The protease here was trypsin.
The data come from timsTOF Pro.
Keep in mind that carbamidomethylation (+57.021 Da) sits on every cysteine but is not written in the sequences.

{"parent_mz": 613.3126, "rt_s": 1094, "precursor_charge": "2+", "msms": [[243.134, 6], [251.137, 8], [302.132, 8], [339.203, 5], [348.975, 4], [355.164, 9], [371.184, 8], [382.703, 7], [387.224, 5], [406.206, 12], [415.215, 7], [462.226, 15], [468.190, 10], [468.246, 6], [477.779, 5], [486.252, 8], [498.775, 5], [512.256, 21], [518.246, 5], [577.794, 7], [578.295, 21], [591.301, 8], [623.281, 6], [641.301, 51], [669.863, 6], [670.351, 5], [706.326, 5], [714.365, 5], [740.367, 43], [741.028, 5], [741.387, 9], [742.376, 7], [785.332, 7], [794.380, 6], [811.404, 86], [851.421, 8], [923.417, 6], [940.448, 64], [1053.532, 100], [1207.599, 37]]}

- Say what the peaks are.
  {"y4": 512.26, "y5 +E": 641.30, "y6 +V": 740.37, "y7 +A": 811.40, "y7^2": 406.21, "y8 +E": 940.45, "y9 +L": 1053.53, "y10^2 +T": 577.79, "b4": 415.22, "b5 +A": 486.25, "b7 +VE": 714.37, "b8 +H": 851.42, "y5-H2O": 623.28, "y7-NH3": 794.38, "y8-NH3": 923.42, "b5-H2O": 468.25, "a4": 387.22, "internal-LE": 243.13}

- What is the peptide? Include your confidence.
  {"ATLEAVEHAER": "confident"}

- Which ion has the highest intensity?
  The peak at m/z 1053.532 is the ion y9, which here means the last 9 residues (LEAVEHAER), charge 1+.

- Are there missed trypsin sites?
  No.

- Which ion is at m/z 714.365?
  It is b7 at m/z 714.365: the first 7 residues (ATLEAVE), charge 1+.